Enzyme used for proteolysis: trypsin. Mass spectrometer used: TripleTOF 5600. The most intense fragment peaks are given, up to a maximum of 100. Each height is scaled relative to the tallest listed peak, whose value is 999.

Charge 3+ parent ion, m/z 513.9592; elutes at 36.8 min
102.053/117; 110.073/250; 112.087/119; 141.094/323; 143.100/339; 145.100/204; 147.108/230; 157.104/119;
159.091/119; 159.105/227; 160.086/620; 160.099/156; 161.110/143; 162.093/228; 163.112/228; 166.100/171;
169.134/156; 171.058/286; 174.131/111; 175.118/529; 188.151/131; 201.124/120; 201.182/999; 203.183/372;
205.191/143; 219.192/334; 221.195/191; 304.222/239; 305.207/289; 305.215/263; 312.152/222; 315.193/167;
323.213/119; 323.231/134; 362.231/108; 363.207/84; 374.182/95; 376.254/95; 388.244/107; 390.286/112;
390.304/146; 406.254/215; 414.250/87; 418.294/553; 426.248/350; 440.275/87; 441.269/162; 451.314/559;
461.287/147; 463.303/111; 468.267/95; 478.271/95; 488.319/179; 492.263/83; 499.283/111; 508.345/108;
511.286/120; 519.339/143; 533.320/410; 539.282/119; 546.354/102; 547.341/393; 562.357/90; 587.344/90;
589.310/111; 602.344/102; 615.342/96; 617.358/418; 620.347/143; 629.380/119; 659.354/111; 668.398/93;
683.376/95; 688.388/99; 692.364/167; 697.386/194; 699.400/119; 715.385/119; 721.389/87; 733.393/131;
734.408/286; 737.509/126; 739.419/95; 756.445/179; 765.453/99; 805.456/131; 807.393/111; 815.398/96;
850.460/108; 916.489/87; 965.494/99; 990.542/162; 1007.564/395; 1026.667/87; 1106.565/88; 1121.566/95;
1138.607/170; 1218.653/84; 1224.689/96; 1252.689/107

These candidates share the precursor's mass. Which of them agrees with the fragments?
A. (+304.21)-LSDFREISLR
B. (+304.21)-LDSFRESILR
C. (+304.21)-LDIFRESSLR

(+304.21)-LDSFRESILR, choice B.

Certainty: 0.99
Assigned peaks: 112.087 imm R-17 | 175.118 y1 | 390.304 a1 | 418.294 b1 | 488.319 y4 | 533.320 b2 | 602.344 b3-18 | 617.358 y5 | 620.347 b3 | 683.376 b9^2 | 756.445 y6-17 | 990.542 y8-17 | 1007.564 y8 | 1121.566 b7-18 | 1224.689 a8 | 1252.689 b8